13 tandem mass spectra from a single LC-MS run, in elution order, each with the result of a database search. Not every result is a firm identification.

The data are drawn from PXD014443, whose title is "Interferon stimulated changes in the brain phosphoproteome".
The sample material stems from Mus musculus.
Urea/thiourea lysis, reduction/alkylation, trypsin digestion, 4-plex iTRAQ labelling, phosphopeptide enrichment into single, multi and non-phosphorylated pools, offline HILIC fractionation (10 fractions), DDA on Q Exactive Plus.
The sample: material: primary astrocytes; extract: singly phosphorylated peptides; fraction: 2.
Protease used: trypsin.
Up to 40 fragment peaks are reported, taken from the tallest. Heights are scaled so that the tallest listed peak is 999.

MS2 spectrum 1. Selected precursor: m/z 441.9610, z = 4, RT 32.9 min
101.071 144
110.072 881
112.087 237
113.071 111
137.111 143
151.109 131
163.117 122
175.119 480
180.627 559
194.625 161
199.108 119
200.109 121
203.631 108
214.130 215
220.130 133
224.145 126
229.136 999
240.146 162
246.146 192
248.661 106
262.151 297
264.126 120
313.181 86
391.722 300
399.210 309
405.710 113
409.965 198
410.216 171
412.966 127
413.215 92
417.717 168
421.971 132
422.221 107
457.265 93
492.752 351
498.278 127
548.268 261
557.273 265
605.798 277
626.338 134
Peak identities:
175.119 → y1
262.151 → y2
399.210 → y3
200.109 → y3(2+)
498.278 → y4
626.338 → y5
391.722 → y6(2+)
492.752 → y8(2+)
557.273 → y9(2+)
605.798 → y10(2+)
151.109 → b1(2+)
194.625 → b2(2+)
548.268 → y9-H2O(2+)
457.265 → b3-H3PO4
229.136 → b3-H3PO4(2+)
101.071 → Imm-Q
110.072 → Imm-H
112.087 → Imm-R-NH3
Rank 1: (+144.10)-RSS(+79.97)PESDRQVHSR [95%]
Calculated monoisotopic mass: 1763.8186 Da
Precursor error: -2.1 ppm
Intensity explained: 62%
Bond coverage: 11 of 12

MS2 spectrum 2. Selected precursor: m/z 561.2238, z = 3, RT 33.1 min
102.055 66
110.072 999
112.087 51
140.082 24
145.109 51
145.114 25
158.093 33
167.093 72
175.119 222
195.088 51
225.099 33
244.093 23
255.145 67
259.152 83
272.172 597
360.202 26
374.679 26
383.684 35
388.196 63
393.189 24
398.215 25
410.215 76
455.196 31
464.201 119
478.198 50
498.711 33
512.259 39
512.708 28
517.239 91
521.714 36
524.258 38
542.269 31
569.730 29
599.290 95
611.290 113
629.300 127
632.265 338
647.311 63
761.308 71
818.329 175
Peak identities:
175.119 → y1
272.172 → y2
259.152 → b1
388.196 → b2
517.239 → b3
632.265 → b4
761.308 → b5
818.329 → b6
478.198 → b7(2+)
521.714 → b8(2+)
158.093 → y1-NH3
255.145 → y2-NH3
542.269 → y5-H3PO4
629.300 → y6-H3PO4
383.684 → y7-H3PO4(2+)
512.708 → b8-H2O(2+)
569.730 → b9-H2O(2+)
360.202 → a2
167.093 → int GH-CO
195.088 → int GH
225.099 → int HS
102.055 → Imm-E
110.072 → Imm-H
112.087 → Imm-R-NH3
145.109 → whole tag
Rank 1: (+144.10)-NEEDEGHSNSS(+79.97)PR [90%]
Calculated monoisotopic mass: 1680.6499 Da
Precursor error: -0.2 ppm
Intensity explained: 82%
Bond coverage: 10 of 12

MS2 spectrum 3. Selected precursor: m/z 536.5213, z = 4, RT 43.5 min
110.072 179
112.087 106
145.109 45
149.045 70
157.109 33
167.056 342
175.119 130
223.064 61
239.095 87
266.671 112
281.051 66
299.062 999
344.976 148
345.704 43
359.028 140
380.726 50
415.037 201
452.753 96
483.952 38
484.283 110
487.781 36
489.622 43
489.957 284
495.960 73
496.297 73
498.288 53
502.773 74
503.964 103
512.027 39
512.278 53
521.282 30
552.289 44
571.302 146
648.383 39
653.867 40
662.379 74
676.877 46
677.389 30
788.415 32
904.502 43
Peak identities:
175.119 → y1
266.671 → b2(2+)
345.704 → b4(2+)
904.502 → b6
452.753 → b6(2+)
521.282 → b7(2+)
157.109 → y1-H2O
552.289 → y5-H3PO4
502.773 → y9-H3PO4(2+)
571.302 → y10-H3PO4(2+)
512.278 → b7-H2O(2+)
512.027 → precursor-H3PO4(4+)
110.072 → Imm-H
112.087 → Imm-R-NH3
145.109 → whole tag
Rank 1: (+144.10)-K(+144.10)DTGVDHAQPRPPS(+79.97)NR [90%]
Calculated monoisotopic mass: 2142.0575 Da
Precursor error: -0.7 ppm
Intensity explained: 27%
Bond coverage: 5 of 15

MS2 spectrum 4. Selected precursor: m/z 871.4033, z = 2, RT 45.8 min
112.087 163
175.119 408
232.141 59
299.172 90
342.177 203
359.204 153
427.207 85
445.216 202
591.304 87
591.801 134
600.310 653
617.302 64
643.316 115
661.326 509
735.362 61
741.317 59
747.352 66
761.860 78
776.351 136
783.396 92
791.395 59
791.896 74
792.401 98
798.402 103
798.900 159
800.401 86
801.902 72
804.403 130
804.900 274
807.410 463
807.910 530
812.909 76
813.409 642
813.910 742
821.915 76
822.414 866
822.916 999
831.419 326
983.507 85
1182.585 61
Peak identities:
175.119 → y1
359.204 → y3
661.326 → y7
776.351 → y8
600.310 → y12(2+)
232.141 → b1
342.177 → y3-NH3
643.316 → y7-H2O
1182.585 → y12-NH3
591.304 → y12-H2O(2+)
591.801 → y12-NH3(2+)
445.216 → b4-H3PO4
983.507 → b9-H3PO4
735.362 → b15-H3PO4(2+)
822.414 → precursor-H3PO4(2+)
112.087 → Imm-R-NH3
822.916 → precursor-H3PO4(2+)+i
Rank 1: (+144.10)-SGSS(+79.97)PGLRDGSGTPSR [85%]
Calculated monoisotopic mass: 1740.7914 Da
Precursor error: +0.4 ppm
Intensity explained: 52%
Bond coverage: 6 of 15

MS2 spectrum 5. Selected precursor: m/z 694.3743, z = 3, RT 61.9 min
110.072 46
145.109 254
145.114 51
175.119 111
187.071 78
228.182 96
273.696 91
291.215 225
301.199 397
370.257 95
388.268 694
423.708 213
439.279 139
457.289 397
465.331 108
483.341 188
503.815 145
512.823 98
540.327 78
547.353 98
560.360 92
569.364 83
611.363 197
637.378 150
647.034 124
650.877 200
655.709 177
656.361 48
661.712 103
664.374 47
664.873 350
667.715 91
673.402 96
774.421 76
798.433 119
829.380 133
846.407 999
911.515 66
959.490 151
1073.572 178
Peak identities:
291.215 → y1
388.268 → y2
846.407 → b6
423.708 → b6(2+)
959.490 → b7
664.873 → b9(2+)
370.257 → y2-H2O
457.289 → y3-H3PO4
512.823 → y7-H3PO4(2+)
569.364 → y8-H3PO4(2+)
829.380 → b6-NH3
656.361 → b9-NH3(2+)
798.433 → b12-H3PO4(2+)
661.712 → precursor-H3PO4(3+)
187.071 → int AD
483.341 → int LPK(+144.10)
145.109 → whole tag
Rank 1: (+144.10)-ERTEADLPK(+144.10)PTS(+79.97)PK(+144.10) [90%]
Calculated monoisotopic mass: 2080.0931 Da
Precursor error: +3.8 ppm
Intensity explained: 60%
Bond coverage: 5 of 13

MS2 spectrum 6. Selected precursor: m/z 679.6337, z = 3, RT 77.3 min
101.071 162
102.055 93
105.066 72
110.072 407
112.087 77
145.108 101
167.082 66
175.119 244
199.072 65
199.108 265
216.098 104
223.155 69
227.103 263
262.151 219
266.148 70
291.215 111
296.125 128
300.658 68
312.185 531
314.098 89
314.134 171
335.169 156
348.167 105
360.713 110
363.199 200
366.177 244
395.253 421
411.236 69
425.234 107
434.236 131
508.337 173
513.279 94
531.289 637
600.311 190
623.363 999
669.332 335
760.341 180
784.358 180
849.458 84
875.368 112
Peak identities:
175.119 → y1
262.151 → y2
363.199 → y3
434.236 → y4
531.289 → y5
266.148 → y5(2+)
395.253 → b2
508.337 → b3
623.363 → b4
312.185 → b4(2+)
360.713 → b5(2+)
849.458 → b6
425.234 → b6(2+)
513.279 → y5-H2O
600.311 → y6-H3PO4
300.658 → y6-H3PO4(2+)
760.341 → y7-H3PO4
875.368 → y8-H3PO4
199.108 → int PE-CO
216.098 → int SQ
227.103 → int PE
296.125 → int PES-H2O
314.134 → int PES
366.177 → int HID
101.071 → Imm-Q
102.055 → Imm-E
110.072 → Imm-H
112.087 → Imm-R-NH3
145.108 → whole tag
Rank 1: (+144.10)-IHIDPESQDC(+57.02)S(+79.97)PATSR [99%]
Calculated monoisotopic mass: 2035.8792 Da
Precursor error: +0.0 ppm
Intensity explained: 83%
Bond coverage: 10 of 15

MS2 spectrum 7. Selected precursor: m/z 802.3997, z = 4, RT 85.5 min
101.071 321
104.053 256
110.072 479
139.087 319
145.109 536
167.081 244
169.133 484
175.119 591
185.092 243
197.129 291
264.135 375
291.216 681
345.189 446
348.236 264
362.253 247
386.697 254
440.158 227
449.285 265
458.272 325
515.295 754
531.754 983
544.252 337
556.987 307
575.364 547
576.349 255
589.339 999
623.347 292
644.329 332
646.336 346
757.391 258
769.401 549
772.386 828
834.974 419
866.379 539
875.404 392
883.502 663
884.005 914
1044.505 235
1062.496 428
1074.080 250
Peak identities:
291.216 → y1
348.236 → y2
575.364 → y4
834.974 → y12(2+)
556.987 → y12(3+)
883.502 → y13(2+)
589.339 → y13(3+)
345.189 → b2
458.272 → b3
515.295 → b4
646.336 → b5
875.404 → b7
1074.080 → y17-H3PO4(2+)
101.071 → Imm-Q
104.053 → Imm-M
145.109 → whole tag
884.005 → y13(2+)+i
Rank 1: (+144.10)-AELGMNDSPSQS(+79.97)PPVK(+144.10)RPC(+57.02)PDVQGK(+144.10) [50%]; (+144.10)-AELGMNDS(+79.97)PSQSPPVK(+144.10)RPC(+57.02)PDVQGK(+144.10) [25%]; (+144.10)-AELGMNDSPS(+79.97)QSPPVK(+144.10)RPC(+57.02)PDVQGK(+144.10) [15%]
Same sequence; the site is what is uncertain.

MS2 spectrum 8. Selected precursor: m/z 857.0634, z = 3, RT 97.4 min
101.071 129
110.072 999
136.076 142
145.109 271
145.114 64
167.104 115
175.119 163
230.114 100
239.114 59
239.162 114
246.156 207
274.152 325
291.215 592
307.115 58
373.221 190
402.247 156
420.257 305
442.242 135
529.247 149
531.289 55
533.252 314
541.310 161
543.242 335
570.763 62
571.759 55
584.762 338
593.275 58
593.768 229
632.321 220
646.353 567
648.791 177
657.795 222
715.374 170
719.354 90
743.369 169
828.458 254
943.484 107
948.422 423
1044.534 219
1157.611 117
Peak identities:
291.215 → y1
420.257 → y2
646.353 → y4
571.759 → y8(2+)
274.152 → b1
373.221 → b2
533.252 → b3
632.321 → b4
719.354 → b5
948.422 → b8
543.242 → b9(2+)
593.768 → b10(2+)
657.795 → b11(2+)
402.247 → y2-H2O
531.289 → y3-H2O
715.374 → y5-H3PO4
828.458 → y6-H3PO4
943.484 → y7-H3PO4
1044.534 → y8-H3PO4
1157.611 → y9-H3PO4
584.762 → b10-H2O(2+)
648.791 → b11-H2O(2+)
246.156 → a1
230.114 → int TQ
239.114 → int HT
101.071 → Imm-Q
110.072 → Imm-H
145.109 → whole tag
Rank 1: (+144.10)-EVC(+57.02)VSGGDHTQLTDLS(+79.97)PEEK(+144.10) [99%]
Calculated monoisotopic mass: 2568.1658 Da
Precursor error: +1.0 ppm
Intensity explained: 84%
Bond coverage: 13 of 19

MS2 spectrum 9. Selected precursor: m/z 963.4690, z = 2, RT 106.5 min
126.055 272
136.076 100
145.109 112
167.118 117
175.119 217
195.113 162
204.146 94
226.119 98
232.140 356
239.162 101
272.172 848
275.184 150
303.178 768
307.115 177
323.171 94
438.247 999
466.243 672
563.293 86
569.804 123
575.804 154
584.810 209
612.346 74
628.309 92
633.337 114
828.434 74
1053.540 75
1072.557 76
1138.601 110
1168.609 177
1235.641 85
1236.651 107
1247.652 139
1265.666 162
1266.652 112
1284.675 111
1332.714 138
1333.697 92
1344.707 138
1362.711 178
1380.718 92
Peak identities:
175.119 → y1
272.172 → y2
232.140 → b1
303.178 → b2
466.243 → b3
563.293 → b4
1053.540 → b9
612.346 → y6-H3PO4
1168.609 → y11-H3PO4
584.810 → y11-H3PO4(2+)
1265.666 → y12-H3PO4
633.337 → y12-H3PO4(2+)
1362.711 → y13-H3PO4
204.146 → a1
275.184 → a2
438.247 → a3
167.118 → int PP-CO
195.113 → int PP
226.119 → int PQ
323.171 → int PPQ
628.309 → int PPQAYA
136.076 → Imm-Y
145.109 → whole tag
Rank 1: (+144.10)-SAYPPPPQAYALSS(+79.97)PR [90%]; (+144.10)-SAYPPPPQAYALS(+79.97)SPR [10%]
Same sequence; the site is what is uncertain.
Calculated monoisotopic mass: 1924.9206 Da
Precursor error: +1.5 ppm
Intensity explained: 74%
Bond coverage: 7 of 15

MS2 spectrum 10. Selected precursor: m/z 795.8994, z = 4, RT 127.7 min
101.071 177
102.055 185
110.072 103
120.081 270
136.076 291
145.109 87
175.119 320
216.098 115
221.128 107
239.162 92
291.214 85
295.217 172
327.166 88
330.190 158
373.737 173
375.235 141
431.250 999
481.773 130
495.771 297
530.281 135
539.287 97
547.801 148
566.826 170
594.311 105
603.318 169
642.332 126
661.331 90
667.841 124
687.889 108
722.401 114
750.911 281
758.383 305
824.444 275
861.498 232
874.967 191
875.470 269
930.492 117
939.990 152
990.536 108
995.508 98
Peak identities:
175.119 → y1
375.235 → y3
566.826 → y8(2+)
687.889 → y10(2+)
373.737 → b4(2+)
861.498 → b5
431.250 → b5(2+)
990.536 → b6
495.771 → b6(2+)
539.287 → b7(2+)
603.318 → b8(2+)
667.841 → b9(2+)
722.401 → y11-H3PO4(2+)
750.911 → y12-H3PO4(2+)
824.444 → y13-H3PO4(2+)
874.967 → y14-H3PO4(2+)
530.281 → b7-H2O(2+)
594.311 → b8-H2O(2+)
216.098 → int SQ
101.071 → Imm-Q
102.055 → Imm-E
120.081 → Imm-F
145.109 → whole tag
875.470 → y14-H3PO4(2+)+i
Rank 1: (+144.10)-K(+144.10)SLEDESQETFGS(+79.97)LEK(+144.10)ENLESLR [99%]
Calculated monoisotopic mass: 3179.5601 Da
Precursor error: +2.7 ppm
Intensity explained: 69%
Bond coverage: 10 of 22

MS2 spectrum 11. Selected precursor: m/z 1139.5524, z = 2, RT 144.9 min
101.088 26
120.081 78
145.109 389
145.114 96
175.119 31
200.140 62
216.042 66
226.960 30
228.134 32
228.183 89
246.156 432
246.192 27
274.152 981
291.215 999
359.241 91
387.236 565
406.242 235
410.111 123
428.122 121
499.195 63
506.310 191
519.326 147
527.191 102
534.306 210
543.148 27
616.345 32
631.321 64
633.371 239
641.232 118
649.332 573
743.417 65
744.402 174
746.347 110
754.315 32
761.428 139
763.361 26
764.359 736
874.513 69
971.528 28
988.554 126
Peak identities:
291.215 → y1
406.242 → y2
519.326 → y3
633.371 → y4
761.428 → y5
874.513 → y6
988.554 → y7
274.152 → b1
387.236 → b2
534.306 → b3
649.332 → b4
764.359 → b5
616.345 → y4-NH3
743.417 → y5-H2O
744.402 → y5-NH3
971.528 → y7-NH3
631.321 → b4-H2O
746.347 → b5-H2O
246.156 → a1
359.241 → a2
506.310 → a3
200.140 → int NI-CO
228.134 → int NI
410.111 → int PS(+79.97)Y-H2O
428.122 → int PS(+79.97)Y
527.191 → int PS(+79.97)YV
543.148 → int DPS(+79.97)Y
641.232 → int PS(+79.97)YVN
754.315 → int PS(+79.97)YVNI
120.081 → Imm-F
145.109 → whole tag
Rank 1: (+144.10)-ELFDDPS(+79.97)YVNIQNLDK(+144.10) [85%]; (+144.10)-ELFDDPSY(+79.97)VNIQNLDK(+144.10) [15%]
Same sequence; the site is what is uncertain.
Calculated monoisotopic mass: 2277.0810 Da
Precursor error: +4.1 ppm
Intensity explained: 94%
Bond coverage: 12 of 15

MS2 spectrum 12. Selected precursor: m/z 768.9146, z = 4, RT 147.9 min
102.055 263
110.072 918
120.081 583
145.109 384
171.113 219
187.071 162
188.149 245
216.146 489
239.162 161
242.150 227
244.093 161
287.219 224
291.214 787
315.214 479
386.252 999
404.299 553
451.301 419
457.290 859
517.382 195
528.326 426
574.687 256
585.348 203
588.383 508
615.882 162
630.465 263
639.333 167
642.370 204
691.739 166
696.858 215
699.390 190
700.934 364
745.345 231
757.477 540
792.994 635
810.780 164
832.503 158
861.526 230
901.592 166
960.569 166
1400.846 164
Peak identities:
291.214 → y1
404.299 → y2
517.382 → y3
630.465 → y4
901.592 → y6
451.301 → y6(2+)
615.882 → y9(2+)
1400.846 → y11
700.934 → y11(2+)
757.477 → y12(2+)
792.994 → y13(2+)
861.526 → y14(2+)
574.687 → y14(3+)
960.569 → y16(2+)
216.146 → b1
315.214 → b2
386.252 → b3
457.290 → b4
528.326 → b5
585.348 → b6
642.370 → b7
699.390 → b8
188.149 → a1
287.219 → a2
171.113 → int VA
187.071 → int GE
242.150 → int VAA
244.093 → int GGE
102.055 → Imm-E
110.072 → Imm-H
145.109 → whole tag
Rank 1: (+144.10)-AVAAAGGGEGTS(+79.97)PTHALGILTDRDLILK(+144.10) [85%]; (+144.10)-AVAAAGGGEGT(+79.97)SPTHALGILTDRDLILK(+144.10) [15%]
Same sequence; the site is what is uncertain.
Calculated monoisotopic mass: 3071.6260 Da
Precursor error: +1.1 ppm
Intensity explained: 83%
Bond coverage: 19 of 27

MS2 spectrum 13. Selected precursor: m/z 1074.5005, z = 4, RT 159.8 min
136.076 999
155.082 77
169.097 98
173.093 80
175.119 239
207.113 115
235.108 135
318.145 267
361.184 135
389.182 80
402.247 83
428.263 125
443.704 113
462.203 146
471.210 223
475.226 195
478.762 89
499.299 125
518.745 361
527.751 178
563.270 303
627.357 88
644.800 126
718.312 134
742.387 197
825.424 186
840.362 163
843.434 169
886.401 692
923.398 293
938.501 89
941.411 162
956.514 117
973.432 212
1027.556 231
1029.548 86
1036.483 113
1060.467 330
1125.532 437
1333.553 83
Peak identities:
175.119 → y1
361.184 → y3
475.226 → y4
718.312 → y6
886.401 → y8
443.704 → y8(2+)
973.432 → y9
1060.467 → y10
1333.553 → y13
840.362 → b6
941.411 → b7
1125.532 → b9
428.263 → b3-H3PO4
499.299 → b4-H3PO4
627.357 → b5-H3PO4
742.387 → b6-H3PO4
843.434 → b7-H3PO4
923.398 → b7-H2O
956.514 → b8-H3PO4
1036.483 → b8-H2O
1027.556 → b9-H3PO4
155.082 → int AT-H2O
169.097 → int PA
173.093 → int AT
207.113 → int AY-CO
235.108 → int AY
402.247 → int EK(+144.10)
136.076 → Imm-Y
Rank 1: (+144.10)-T(+79.97)ISAQDTLAYATALLNEK(+144.10)EQSGSSNGSESSPANENGER [50%]; (+144.10)-TIS(+79.97)AQDTLAYATALLNEK(+144.10)EQSGSSNGSESSPANENGER [40%]
Same sequence; the site is what is uncertain.